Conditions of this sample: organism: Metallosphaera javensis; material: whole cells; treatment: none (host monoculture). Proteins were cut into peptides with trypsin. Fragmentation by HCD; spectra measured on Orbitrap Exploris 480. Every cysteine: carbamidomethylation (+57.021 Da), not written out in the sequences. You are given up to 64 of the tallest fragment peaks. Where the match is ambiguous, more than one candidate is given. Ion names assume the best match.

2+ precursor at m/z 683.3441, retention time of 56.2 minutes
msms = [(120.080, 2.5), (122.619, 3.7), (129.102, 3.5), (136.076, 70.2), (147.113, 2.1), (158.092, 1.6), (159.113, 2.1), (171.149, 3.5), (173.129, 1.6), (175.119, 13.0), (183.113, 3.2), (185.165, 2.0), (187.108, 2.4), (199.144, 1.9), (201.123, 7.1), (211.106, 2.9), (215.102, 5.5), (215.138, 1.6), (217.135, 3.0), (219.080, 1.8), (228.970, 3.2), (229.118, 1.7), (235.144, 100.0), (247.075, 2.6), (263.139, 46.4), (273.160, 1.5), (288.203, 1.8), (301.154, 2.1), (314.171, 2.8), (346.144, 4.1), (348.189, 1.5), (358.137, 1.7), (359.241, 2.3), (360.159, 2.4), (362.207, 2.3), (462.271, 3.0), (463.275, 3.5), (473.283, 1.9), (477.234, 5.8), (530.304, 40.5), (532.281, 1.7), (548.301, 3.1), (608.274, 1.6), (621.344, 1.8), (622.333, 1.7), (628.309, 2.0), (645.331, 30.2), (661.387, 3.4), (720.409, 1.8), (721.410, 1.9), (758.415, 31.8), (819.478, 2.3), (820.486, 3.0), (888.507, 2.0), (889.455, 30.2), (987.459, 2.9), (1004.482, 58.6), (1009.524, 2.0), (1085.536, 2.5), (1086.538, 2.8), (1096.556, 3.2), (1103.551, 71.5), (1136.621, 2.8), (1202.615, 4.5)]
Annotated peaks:
175.119: y1+ +R
288.203: y2+ +I
359.241: y3+ +A
645.331: y6+ +NGS(+27.99)
758.415: y7+ +L
889.455: y8+ +M
1004.482: y9+ +D
1103.551: y10+ +V
1202.615: y11+ +V
263.139: b2+ +YV
362.207: b3+ +V
477.234: b4+ +D
608.274: b5+ +M
158.092: y1-NH3+
628.309: y6-NH3+
987.459: y9-NH3+
1085.536: y10-H2O+
235.144: a2+
171.149: internal VV-CO
187.108: internal VD-CO
199.144: internal VV
215.102: internal VD
219.080: internal DM-CO
247.075: internal DM
314.171: internal VVD
346.144: internal VDM
358.137: internal NGS(+27.99)A
360.159: internal DML
136.076: immonium Y
1086.538: y10-H2O+ iso1
Best candidate: YVVDMLNGS(+27.99)AIR (0.85); other (0.15)
PTMs: formylation on S9
Precursor error: -1.6 ppm
Matched intensity: 80%
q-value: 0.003
Neutral mass: 1364.674 Da
Order taken from the database: N7-S9